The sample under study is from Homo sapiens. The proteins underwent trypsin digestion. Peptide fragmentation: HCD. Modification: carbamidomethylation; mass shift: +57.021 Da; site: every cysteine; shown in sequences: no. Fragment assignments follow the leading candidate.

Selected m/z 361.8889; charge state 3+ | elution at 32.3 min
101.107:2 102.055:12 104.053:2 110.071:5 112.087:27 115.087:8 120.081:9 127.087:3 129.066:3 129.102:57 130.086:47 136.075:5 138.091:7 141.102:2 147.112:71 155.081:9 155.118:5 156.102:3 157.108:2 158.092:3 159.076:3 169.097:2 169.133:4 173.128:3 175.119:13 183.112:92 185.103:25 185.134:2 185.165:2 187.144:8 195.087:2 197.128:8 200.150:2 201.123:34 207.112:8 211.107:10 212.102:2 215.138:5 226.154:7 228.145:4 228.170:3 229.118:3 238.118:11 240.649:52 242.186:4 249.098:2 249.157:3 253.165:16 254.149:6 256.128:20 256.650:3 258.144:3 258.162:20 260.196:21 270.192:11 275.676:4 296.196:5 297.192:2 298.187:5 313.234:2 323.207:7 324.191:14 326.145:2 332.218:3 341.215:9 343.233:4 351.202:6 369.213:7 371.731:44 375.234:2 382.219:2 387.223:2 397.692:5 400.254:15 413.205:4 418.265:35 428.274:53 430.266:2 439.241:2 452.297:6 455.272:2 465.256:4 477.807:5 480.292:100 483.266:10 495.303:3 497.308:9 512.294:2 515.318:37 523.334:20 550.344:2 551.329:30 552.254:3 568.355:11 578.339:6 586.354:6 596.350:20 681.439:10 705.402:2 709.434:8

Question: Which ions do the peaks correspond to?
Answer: 147.112 [y1 +K], 260.196 [y2 +I], 418.265 [y4 +GT], 515.318 [y5 +P], 258.162 [y5^2], 586.354 [y6 +A], 371.731 [y7^2 +R], 428.274 [y8^2 +L], 477.807 [y9^2 +V], 229.118 [b2 +EV], 129.102 [y1-H2O], 130.086 [y1-NH3], 242.186 [y2-H2O], 343.233 [y3-H2O], 400.254 [y4-H2O], 497.308 [y5-H2O], 249.157 [y5-H2O^2], 211.107 [b2-H2O], 324.191 [b3-H2O], 480.292 [b4-H2O], 240.649 [b4-H2O^2], 551.329 [b5-H2O], 705.402 [b7-H2O], 102.055 [a1], 201.123 [a2], 127.087 [internal PG-CO], 141.102 [internal AP-CO], 155.081 [internal PG], 159.076 [internal GT], 169.097 [internal AP], 187.144 [internal TI-CO], 197.128 [internal TI-H2O], 200.150 [internal RA-CO], 215.138 [internal TI], 228.145 [internal RA], 238.118 [internal PGT-H2O], 256.128 [internal PGT], 270.192 [internal LR], 369.213 [internal PGTI], 382.219 [internal RAPG], 101.107 [imm. K], 112.087 [imm. R-NH3]

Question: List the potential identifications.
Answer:
* EVLRAPGTIK	almost certain

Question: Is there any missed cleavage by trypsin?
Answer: 1, after R4.

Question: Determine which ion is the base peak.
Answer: The peak at m/z 480.292 is the ion b4-H2O, which here means the first 4 residues (EVLR), charge 1+ after loss of water.

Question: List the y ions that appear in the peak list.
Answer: y1, y2, y4, y5, y6, y7, y8 and y9.